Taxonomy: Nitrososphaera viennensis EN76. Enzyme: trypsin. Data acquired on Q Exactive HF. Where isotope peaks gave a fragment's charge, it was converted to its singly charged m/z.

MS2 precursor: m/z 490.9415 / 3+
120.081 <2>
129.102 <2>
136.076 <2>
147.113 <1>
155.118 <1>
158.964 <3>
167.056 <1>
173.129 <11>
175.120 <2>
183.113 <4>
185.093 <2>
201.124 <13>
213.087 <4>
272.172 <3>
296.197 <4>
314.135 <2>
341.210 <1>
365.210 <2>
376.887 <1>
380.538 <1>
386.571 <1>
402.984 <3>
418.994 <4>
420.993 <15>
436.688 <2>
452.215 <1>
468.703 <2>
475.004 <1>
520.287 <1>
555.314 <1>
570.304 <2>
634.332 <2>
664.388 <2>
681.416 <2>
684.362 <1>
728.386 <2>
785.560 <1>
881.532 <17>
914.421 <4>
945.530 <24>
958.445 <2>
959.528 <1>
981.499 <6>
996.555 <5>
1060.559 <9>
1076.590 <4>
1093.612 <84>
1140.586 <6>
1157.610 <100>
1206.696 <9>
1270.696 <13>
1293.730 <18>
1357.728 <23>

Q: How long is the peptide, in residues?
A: 13 residues in total.

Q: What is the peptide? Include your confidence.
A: ISIPDTVGIM[+15.9949]RPR
Estimated probability: 0.99

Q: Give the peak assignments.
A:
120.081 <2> unknown
129.102 <2> unknown
136.076 <2> unknown
147.113 <1> unknown
155.118 <1> unknown
158.964 <3> unknown
167.056 <1> unknown
173.129 <11> a2
175.120 <2> y1
183.113 <4> b2-H2O
185.093 <2> int(PD-CO)
201.124 <13> b2
213.087 <4> int(PD)
272.172 <3> y2
296.197 <4> b3-H2O
314.135 <2> int(PDT)
341.210 <1> unknown
365.210 <2> unknown
376.887 <1> unknown
380.538 <1> unknown
386.571 <1> unknown
402.984 <3> unknown
418.994 <4> unknown
420.993 <15> unknown
436.688 <2> unknown
452.215 <1> unknown
468.703 <2> unknown
475.004 <1> unknown
520.287 <1> unknown
555.314 <1> unknown
570.304 <2> y10-H2O++
634.332 <2> unknown
664.388 <2> unknown
681.416 <2> y6-CH4SO
684.362 <1> unknown
728.386 <2> y6-NH3
785.560 <1> unknown
881.532 <17> y8-CH4SO
914.421 <4> unknown
945.530 <24> y8
958.445 <2> unknown
959.528 <1> unknown
981.499 <6> unknown
996.555 <5> y9-CH4SO
1060.559 <9> y9
1076.590 <4> unknown
1093.612 <84> y10-CH4SO
1140.586 <6> y10-NH3
1157.610 <100> y10
1206.696 <9> y11-CH4SO
1270.696 <13> y11
1293.730 <18> y12-CH4SO
1357.728 <23> y12

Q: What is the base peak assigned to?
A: The ion y10 accounts for m/z 1157.610: the last 10 residues (PDTVGIMRPR), charge 1+.

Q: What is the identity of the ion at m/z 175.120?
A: m/z 175.120 is y1: the last residue (R), charge 1+.

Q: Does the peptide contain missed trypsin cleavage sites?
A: Missed sites: 0.